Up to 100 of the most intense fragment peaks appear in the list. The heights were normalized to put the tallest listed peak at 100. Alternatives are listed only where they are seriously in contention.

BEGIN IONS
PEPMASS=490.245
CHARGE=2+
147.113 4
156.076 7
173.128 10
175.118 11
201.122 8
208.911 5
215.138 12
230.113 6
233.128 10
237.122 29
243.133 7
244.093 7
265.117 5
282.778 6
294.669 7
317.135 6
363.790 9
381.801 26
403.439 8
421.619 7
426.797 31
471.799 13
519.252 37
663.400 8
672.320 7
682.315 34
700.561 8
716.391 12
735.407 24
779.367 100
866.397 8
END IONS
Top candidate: ISPYTQDR
Estimated confidence: 0.99
Calculated monoisotopic mass: 978.4771 Da
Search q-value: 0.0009
From protein: Bifunctional 3'-phosphoadenosine 5'-phosphosulfate synthase 1 (PAPSS1, O43252)
Organism: Homo sapiens
Residues whose order the peaks leave open: T5-D7
Peaks accounted for:
| m/z | ion |
|---|---|
| 175.118 | y1 |
| 519.252 | y4 |
| 682.315 | y5 |
| 779.367 | y6 |
| 866.397 | y7 |
| 201.122 | b2 |
| 173.128 | a2 |
| 230.113 | int. TQ |
| 237.122 | int. YT-CO |
| 244.093 | int. QD |
| 265.117 | int. YT |

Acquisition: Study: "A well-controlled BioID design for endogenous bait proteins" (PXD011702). Sample source (organism): Homo sapiens. Experimental condition: strain: HCT116; material: cells; treatment: doxorubicin and biotin; dose: doxorubicin 1 µM; biotin 50 µM; time: 24 h; medium: McCoy's 5A with dialyzed FBS; extract: streptavidin enrichment of biotinylated proteins. Proteins were cut into peptides with trypsin. Acquisition was done on Q Exactive. Charge deconvolution was applied to those fragments whose charge was readable.